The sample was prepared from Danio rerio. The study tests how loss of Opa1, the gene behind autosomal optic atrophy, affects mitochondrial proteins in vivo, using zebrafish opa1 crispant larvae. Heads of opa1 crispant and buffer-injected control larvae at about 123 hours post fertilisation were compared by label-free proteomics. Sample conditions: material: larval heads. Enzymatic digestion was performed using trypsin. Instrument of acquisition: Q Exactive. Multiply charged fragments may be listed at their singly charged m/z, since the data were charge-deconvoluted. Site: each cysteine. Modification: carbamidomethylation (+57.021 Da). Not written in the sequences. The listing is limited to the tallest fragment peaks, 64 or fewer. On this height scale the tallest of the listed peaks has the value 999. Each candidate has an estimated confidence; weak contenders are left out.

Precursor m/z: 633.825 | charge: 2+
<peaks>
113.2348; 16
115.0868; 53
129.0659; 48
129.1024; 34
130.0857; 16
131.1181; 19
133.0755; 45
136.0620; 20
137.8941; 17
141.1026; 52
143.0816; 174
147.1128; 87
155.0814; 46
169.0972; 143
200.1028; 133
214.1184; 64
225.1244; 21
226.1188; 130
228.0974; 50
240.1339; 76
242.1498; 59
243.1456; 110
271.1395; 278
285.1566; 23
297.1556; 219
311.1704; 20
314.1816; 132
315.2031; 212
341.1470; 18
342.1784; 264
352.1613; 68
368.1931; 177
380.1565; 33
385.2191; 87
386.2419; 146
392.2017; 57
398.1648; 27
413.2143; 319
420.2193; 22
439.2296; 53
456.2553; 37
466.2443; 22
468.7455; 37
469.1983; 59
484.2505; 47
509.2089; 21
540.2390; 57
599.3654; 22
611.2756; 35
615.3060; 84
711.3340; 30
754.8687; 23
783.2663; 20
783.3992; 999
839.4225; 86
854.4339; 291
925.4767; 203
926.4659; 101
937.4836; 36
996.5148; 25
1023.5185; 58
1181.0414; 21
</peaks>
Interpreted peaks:
y_1-H2O 129.1024
y_1-NH3 130.0857
y_1 147.1128
b_2 225.1244
y_6 2+ 392.2017
y_3 413.2143
y_7 2+ 456.2553
b_4-H2O 466.2443
b_4 484.2505
y_6 783.3992
b_7 854.4339
Potential peptides:
1) [-17.0265]-QIMKEIQEHK (60%)
2) other (40%)
Measured neutral mass: 1265.635 Da